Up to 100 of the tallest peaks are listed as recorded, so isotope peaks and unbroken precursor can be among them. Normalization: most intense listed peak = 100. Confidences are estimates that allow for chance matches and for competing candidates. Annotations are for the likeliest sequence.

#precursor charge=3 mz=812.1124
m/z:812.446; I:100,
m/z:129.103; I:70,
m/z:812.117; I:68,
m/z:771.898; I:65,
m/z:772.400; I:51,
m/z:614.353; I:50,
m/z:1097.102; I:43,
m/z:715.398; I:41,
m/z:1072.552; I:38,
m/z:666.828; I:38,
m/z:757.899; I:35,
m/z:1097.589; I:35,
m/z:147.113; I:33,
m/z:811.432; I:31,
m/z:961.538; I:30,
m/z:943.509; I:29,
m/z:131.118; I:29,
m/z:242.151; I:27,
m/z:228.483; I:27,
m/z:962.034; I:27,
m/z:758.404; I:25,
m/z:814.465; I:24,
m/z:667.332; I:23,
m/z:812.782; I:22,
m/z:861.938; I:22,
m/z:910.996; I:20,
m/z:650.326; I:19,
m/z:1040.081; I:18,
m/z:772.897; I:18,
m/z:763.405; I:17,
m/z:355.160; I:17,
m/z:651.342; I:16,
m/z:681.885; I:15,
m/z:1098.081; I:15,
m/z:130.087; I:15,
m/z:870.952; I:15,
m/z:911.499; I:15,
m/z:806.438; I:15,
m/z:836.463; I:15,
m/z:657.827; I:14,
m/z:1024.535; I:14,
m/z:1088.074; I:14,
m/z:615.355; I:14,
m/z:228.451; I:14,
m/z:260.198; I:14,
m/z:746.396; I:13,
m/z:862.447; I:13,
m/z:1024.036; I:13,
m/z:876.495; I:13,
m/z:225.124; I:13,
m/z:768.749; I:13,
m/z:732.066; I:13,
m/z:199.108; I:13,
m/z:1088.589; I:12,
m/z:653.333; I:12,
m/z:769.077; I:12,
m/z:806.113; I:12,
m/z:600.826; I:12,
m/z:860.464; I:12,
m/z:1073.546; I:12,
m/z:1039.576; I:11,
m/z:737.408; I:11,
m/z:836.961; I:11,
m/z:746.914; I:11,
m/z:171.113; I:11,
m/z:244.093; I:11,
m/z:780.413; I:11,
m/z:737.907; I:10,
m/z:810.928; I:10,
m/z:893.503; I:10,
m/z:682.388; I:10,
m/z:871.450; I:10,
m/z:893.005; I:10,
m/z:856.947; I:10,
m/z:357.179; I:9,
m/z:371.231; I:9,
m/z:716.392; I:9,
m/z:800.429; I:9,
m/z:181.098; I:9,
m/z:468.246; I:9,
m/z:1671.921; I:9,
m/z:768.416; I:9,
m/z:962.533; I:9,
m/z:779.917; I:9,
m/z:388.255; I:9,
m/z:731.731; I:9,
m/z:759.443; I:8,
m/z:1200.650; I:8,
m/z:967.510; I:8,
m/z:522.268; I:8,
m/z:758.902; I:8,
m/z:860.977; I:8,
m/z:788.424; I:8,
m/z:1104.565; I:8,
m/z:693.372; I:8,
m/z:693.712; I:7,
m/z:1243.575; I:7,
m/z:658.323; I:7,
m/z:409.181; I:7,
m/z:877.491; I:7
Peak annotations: y1-H2O 129.103, y1-NH3 130.087, y1 147.113, internal TP-CO 171.113, internal TP-H2O 181.098, internal TP 199.108, b2-NH3 225.124, b2 242.151, internal QD 244.093, y2 260.198, internal PEQ 355.160, b3 357.179, y3-NH3 371.231, y3 388.255, internal DGVH 409.181, internal PEQL 468.246, y10^2 600.826, y5 614.353, y5 M+1 615.355, b6 650.326, y11^2 651.342, b12^2 681.885, b12^2 M+1 682.388, y6 715.398, y19^3 731.731, y19^3 M+1 732.066, b13-H2O^2 737.408, b13-H2O^2 M+1 737.907, b7-NH3 746.396, b7 763.405, y13^2 779.917, y13^2 M+1 780.413, prec-H2O^3 806.113, prec-NH3^3 806.438, prec^3 812.117, prec^3 M+1 812.446, prec^3 M+2 812.782, y7 814.465, y14^2 836.463, y14^2 M+1 836.961, b15^2 860.464, b8 876.495, b8 M+1 877.491, y15^2 893.005, y15^2 M+1 893.503, b16^2 910.996, b16^2 M+1 911.499, y8 943.509, y16^2 961.538, y16^2 M+1 962.034, y16^2 M+2 962.533, b18^2 1024.036, b18^2 M+1 1024.535, y18^2 1039.576, y18^2 M+1 1040.081, y9 1072.552, y9 M+1 1073.546, b19^2 1088.074, y19-NH3^2 1088.589, y19^2 1097.102, y10 1200.650, y14 1671.921
Peptide call: LQDGVHIIKETKEEVTPEQLK
Assignment confidence: 99%
Runners-up: none found
Elemental formula: C107H180N28O36
Precursor mass error: +1.6 ppm
Intensity explained: 64%
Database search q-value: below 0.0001
Order taken from the database: L1-Q2, G4-V5, K9-E10, P17-E18

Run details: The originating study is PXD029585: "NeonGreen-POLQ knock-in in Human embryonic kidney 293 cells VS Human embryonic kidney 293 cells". The sample is from Homo sapiens. Conditions of this sample: strain: HEK-293T; material: nuclear extract; extract: mNeonGreen-Trap immunoprecipitation. The proteins underwent trypsin digestion. Instrument: Orbitrap Exploris 480, HCD.